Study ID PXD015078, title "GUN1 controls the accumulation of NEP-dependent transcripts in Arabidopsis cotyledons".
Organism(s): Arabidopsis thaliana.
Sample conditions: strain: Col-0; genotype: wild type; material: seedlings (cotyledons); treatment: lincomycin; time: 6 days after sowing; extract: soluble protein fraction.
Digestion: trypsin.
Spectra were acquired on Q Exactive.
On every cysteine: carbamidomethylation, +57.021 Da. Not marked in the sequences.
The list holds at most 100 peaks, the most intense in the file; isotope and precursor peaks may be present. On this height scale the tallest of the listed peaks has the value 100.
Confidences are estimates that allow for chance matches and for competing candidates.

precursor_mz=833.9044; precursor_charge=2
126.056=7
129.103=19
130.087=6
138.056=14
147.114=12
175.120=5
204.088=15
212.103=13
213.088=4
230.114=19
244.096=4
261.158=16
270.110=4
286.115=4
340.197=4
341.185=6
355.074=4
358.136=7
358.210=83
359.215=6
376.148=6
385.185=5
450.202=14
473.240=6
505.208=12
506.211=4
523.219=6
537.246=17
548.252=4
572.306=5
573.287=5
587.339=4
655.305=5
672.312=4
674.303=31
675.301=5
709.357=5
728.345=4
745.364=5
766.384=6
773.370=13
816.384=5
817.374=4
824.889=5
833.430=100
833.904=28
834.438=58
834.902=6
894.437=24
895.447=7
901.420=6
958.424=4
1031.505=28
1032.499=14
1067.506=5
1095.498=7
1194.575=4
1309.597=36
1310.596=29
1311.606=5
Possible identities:
#1 SSNSFIHGAGHVDPNK 0.99
Calculated monoisotopic mass: 1665.7859 Da
Precursor error: +5.0 ppm
Share of listed intensity explained: 56%
Cleavages seen: 11 of 15
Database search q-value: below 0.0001
Neutral mass: 1665.794 Da
Order not shown by the fragments: S1-S4, G8-A9
Peaks accounted for: y1 = 147.114 | y2 = 261.158 | y3 = 358.210 | y4 = 473.240 | y5 = 572.306 | y6 = 709.357 | y7 = 766.384 | y9 = 894.437 | y10 = 1031.505 | b4 = 376.148 | b5 = 523.219 | b7 = 773.370 | b9 = 901.420 | b10 = 958.424 | b11 = 1095.498 | b11^2+ = 548.252 | b12 = 1194.575 | b13 = 1309.597 | b13^2+ = 655.305 | y1-H2O = 129.103 | y1-NH3 = 130.087 | y3-H2O = 340.197 | y3-NH3 = 341.185 | b4-H2O = 358.136 | b5-H2O = 505.208 | a7 = 745.364 | a11 = 1067.506 | precursor-H2O^2+ = 824.889 | precursor^2+ = 833.904 | internal PN = 212.103 | internal DP = 213.088 | y3 isotope = 359.215 | b5-H2O isotope = 506.211 | y9 isotope = 895.447 | b13 isotope = 1310.596 | b13 2nd isotope = 1311.606